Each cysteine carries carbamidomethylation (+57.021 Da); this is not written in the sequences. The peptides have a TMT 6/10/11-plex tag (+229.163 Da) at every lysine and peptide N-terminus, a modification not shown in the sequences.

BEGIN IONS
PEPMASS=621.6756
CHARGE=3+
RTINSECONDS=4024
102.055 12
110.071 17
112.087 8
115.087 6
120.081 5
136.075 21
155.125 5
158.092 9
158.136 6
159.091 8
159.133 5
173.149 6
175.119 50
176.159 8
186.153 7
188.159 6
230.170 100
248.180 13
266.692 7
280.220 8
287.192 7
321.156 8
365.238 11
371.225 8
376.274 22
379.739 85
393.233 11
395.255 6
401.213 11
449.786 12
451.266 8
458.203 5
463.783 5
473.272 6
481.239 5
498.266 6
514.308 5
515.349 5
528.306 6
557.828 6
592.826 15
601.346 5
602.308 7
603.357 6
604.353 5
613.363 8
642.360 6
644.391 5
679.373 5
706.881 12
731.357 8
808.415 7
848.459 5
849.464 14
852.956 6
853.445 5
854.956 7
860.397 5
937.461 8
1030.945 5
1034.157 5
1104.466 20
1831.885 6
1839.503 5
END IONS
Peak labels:
230.170 whole tag
175.119 y1
136.075 Y immonium
110.071 H immonium
592.826 b5^2
102.055 E immonium
706.881 b7^2
158.092 y1-NH3
451.266 y3
159.091 W immonium
321.156 y2-NH3
112.087 R-NH3 immonium
937.461 y7
808.415 y6
395.255 b2^2
642.360 b6^2
528.306 b4^2
463.783 b3^2
679.373 y5
Putative IDs:
* KW(ox)HEEVEIYR 90%
Mods: oxidation on W2
Molecular formula: C80[13C]8H133N19[15N]2O23
Calculated monoisotopic mass: 1862.0092 Da
Intensity explained: 43%
Cleavages seen: 7 of 9
Protein match: Apolipoprotein A-I (APOA1, P15497)
Protein's organism: Bos taurus

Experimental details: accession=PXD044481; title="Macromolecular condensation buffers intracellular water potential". The sample under study is from Mus musculus. The sample: material: primary lung fibroblasts; tmt channels: control, hypoosmotic, hyperosmotic, low temperature, high temperature (duplicates) mixed in one run. Proteolytic enzyme: trypsin. Fragmentation was carried out by HCD, with Q Exactive as the instrument.